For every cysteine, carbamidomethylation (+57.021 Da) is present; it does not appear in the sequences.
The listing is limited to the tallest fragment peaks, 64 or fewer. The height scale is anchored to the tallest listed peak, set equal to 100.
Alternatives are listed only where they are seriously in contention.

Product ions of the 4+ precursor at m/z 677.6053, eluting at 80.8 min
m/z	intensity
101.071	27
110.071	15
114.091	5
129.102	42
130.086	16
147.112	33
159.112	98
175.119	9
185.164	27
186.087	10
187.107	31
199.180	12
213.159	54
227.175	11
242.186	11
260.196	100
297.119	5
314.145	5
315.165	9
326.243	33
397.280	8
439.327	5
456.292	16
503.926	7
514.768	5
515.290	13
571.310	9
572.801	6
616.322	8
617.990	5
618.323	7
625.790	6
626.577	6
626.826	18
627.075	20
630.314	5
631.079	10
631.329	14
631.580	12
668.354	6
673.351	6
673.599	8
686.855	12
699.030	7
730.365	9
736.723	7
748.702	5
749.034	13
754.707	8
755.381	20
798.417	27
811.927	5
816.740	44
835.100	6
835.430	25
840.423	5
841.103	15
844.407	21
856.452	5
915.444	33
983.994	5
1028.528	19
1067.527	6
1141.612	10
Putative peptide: SVQGQLKDTQLHLDDALRGQEDLK
Confidence: very high
Mods: none
Monoisotopic mass: 2706.3937 Da
Species: Homo sapiens
Fragment matches: 147.112 = y1 | 260.196 = y2 | 515.290 = y9^2 | 572.801 = y10^2 | 630.314 = y11^2 | 686.855 = y12^2 | 755.381 = y13^2 | 503.926 = y13^3 | 811.927 = y14^2 | 617.990 = y16^3 | 983.994 = y17^2 | 699.030 = y18^3 | 736.723 = y19^3 | 798.417 = y21^3 | 841.103 = y22^3 | 631.079 = y22^4 | 187.107 = b2 | 315.165 = b3 | 856.452 = b8 | 668.354 = b12^2 | 816.740 = b22^3 | 129.102 = y1-18 | 130.086 = y1-17 | 242.186 = y2-18 | 159.112 = a2 | 673.351 = p-17^4 | 186.087 = int QG | 314.145 = int QGQ | 101.071 = imm. Q | 110.071 = imm. H | 618.323 = y16^3+i | 631.329 = y22^4+i | 631.580 = y22^4+2i | 673.599 = p-17^4+i

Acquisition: Sampled organism(s): Homo sapiens. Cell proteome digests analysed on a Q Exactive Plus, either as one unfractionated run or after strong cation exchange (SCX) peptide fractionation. Experimental condition: method: strong cation exchange fractionation; extract: strong cation exchange peptide fraction; fraction: SCX fraction 5. Proteolysis: trypsin. Fragmentation method: HCD.